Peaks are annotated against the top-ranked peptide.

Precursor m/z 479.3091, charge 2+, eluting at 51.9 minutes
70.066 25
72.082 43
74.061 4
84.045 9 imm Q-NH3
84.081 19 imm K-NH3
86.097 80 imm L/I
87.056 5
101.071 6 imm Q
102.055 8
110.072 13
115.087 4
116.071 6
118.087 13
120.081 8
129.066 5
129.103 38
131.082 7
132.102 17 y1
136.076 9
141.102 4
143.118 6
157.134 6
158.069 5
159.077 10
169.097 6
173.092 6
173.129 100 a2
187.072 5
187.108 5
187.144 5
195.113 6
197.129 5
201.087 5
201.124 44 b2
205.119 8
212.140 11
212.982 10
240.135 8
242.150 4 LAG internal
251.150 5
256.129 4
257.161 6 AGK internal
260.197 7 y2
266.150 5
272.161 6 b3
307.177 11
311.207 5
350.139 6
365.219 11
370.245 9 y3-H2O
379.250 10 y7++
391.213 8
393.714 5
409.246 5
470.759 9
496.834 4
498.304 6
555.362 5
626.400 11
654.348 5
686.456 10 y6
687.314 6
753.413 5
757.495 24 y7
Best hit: SLAGKIQKL
ID confidence: toss-up
Also possible: TVAANKIKI, long shot
More than one sequence is compatible with the scan.

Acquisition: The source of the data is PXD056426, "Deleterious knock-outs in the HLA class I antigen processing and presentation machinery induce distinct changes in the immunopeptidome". Organism(s): Homo sapiens. Sample details: strain: HAP1; material: cultured cells; extract: HLA class I immunopeptides (W6/32 immunoprecipitation). No protease step here; the peptides were measured undigested. Setup: Q Exactive HF, HCD.